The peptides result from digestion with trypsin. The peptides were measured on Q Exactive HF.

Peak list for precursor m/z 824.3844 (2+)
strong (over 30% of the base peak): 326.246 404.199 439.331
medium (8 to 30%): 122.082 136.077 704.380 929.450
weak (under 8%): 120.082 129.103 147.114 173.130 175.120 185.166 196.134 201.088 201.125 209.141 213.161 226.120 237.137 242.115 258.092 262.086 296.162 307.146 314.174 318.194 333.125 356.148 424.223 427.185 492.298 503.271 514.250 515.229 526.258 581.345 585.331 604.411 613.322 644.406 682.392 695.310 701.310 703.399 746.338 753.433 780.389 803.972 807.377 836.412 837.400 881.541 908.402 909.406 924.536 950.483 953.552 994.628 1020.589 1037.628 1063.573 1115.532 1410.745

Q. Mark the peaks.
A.
404.199	y3+
929.450	y8+
129.103	y1-H2O+
201.125	b2+
173.130	a2+
307.146	y2+
1115.532	y9+
515.229	b5-H2O+
147.114	y1+
701.310	b6-H2O+
503.271	y4+

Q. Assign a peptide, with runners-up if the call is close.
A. SLTC[+57.0215]AWPEEAVPC[+57.0215]K
Confidence in the match: 99%
Also possible: nothing close

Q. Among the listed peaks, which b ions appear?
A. b2.

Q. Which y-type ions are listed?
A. y1, y2, y3, y4, y8 and y9.

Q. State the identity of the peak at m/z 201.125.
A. Ion: b2+. m/z: 201.125. Corresponds to the first 2 residues (SL), charge 1+.

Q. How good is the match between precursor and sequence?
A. Calc. m/z 824.3789, error +6.7 ppm.